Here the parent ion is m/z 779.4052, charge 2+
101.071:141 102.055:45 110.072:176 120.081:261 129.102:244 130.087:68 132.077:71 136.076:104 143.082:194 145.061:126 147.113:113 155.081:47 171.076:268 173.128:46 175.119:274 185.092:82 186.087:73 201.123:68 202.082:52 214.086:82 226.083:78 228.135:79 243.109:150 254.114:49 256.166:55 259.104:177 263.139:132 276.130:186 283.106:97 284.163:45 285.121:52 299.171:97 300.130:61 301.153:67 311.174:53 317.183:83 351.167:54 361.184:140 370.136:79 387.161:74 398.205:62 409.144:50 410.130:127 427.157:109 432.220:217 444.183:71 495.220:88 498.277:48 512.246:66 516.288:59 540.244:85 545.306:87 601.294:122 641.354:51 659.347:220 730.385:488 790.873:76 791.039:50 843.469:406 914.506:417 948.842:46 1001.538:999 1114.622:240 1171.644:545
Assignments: imm(Q) = 101.071 | imm(E) = 102.055 | b2 = 145.061 | int. LS-CO = 173.128 | y1 = 175.119 | int. QG = 186.087 | int. LS = 201.123 | int. NI = 228.135 | int. NQ = 243.109 | int. ALA = 256.166 | b3 = 259.104 | int. QGL = 299.171 | int. GNQ = 300.130 | y3 = 361.184 | b4-NH3 = 370.136 | b4 = 387.161 | b5-NH3 = 427.157 | y4 = 432.220 | b5 = 444.183 | b6-NH3 = 540.244 | y5 = 545.306 | y13-H2O++ = 641.354 | y6 = 659.347 | y7 = 730.385 | y8 = 843.469 | y9 = 914.506 | y10 = 1001.538 | y11 = 1114.622 | y12 = 1171.644
Candidate sequences:
- SGNQGLSALANIAGER 0.99
Chemical formula: C63H108N22O24
Matched intensity: 62%
Bonds covered: 13 of 15
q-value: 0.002
Precursor neutral mass: 1556.796 Da
Specificity: one end was not made by the enzyme
Order not fixed by the main ion series: S1-G2, G14-E15

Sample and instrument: The sample originates from Drosophila melanogaster. Conditions of this sample: strain: w1118; material: ovary; genotype: wild type (control); time: 3-5 days old; treatment: Nxf3 immunoprecipitation; extract: anti-Nxf3 immunoprecipitate, on-bead trypsin digest. enzyme=trypsin. Mass spectrometer Q Exactive HF, fragmentation HCD.